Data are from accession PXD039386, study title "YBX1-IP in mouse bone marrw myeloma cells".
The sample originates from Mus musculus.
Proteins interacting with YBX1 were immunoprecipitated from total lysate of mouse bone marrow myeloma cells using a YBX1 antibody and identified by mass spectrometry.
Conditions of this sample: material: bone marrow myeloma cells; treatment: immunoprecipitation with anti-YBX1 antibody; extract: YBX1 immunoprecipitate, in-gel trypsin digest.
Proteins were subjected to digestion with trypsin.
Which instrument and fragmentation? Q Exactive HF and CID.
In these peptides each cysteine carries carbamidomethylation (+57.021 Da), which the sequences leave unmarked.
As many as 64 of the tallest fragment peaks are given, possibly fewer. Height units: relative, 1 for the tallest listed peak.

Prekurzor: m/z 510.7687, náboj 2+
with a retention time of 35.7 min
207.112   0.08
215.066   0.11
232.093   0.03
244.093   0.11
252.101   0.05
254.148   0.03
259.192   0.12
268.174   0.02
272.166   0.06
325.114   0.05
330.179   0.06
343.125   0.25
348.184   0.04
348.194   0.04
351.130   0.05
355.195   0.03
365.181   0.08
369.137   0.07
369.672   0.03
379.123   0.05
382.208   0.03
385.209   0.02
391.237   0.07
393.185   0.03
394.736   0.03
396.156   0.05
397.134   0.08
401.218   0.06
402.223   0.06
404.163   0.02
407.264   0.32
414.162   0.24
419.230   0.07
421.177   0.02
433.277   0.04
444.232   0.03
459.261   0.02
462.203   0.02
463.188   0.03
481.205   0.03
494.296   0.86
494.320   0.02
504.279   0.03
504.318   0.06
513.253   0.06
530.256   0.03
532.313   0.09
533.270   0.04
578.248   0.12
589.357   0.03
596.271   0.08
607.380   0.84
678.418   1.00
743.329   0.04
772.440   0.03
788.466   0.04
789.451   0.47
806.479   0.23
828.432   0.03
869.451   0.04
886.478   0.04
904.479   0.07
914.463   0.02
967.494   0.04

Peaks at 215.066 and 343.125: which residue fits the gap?
With a residue mass of 128.059, glutamine (Q) matches the gap of 128.059.

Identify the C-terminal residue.
K, lysine.

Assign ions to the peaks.
407.264 y3 +FLK, 494.296 y4 +S, 607.380 y5 +L, 678.418 y6 +A, 806.479 y7 +Q, 215.066 b2 +(+42.01)-GD, 343.125 b3 +Q, 414.162 b4 +A, 788.466 y7-H2O, 789.451 y7-NH3, 394.736 y7-H2O++, 904.479 y8-NH3, 325.114 b3-H2O, 397.134 b4-NH3, 596.271 b6-H2O, 743.329 b7-H2O, 244.093 internal DQ, 330.179 internal LSF-H2O, 348.194 internal LSF, 419.230 internal ALSF

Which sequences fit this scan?
(+42.01)-GDQALSFLK
Confidence: firm